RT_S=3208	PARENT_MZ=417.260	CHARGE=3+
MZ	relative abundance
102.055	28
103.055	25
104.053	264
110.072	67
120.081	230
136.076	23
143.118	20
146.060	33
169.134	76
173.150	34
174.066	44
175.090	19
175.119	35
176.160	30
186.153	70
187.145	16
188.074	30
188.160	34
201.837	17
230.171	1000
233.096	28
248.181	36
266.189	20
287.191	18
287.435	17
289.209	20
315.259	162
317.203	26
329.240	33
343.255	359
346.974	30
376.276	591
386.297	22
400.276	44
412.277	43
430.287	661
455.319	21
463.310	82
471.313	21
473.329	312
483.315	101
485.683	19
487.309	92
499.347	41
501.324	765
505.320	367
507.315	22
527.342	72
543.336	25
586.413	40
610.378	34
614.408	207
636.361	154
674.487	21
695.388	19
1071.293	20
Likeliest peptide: (tmt)-LSAIMEK(tmt)
Confidence: high
Modifications: a TMT 6/10/11-plex tag on the N-terminus and a TMT 6/10/11-plex tag on K7; Molecular formula: C50[13C]8H102N10[15N]2O15S; Backbone bonds with an ion: 6 of 6; Protein: Adenylate kinase isoenzyme 1 (Ak1, Q9R0Y5); Position in protein: 57-63
Interpreted peaks:
* 230.17 = intact tag
* 501.32 = b3
* 430.29 = b2
* 376.28 = y1
* 505.32 = y2
* 343.26 = b1
* 473.33 = a3
* 104.05 = Imm-M
* 614.41 = b4
* 315.26 = a1
* 636.36 = y3
* 483.32 = b3-H2O
* 487.31 = y2-H2O
* 412.28 = b2-H2O
* 586.41 = a4
* 102.06 = Imm-E

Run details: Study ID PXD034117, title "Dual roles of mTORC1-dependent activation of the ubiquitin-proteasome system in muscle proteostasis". The sample analysed here came from Mus musculus. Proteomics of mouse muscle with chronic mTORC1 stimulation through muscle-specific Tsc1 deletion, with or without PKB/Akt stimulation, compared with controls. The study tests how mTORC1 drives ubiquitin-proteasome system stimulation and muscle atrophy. The proteins had been digested by trypsin. Mass spectrometer: Q Exactive HF.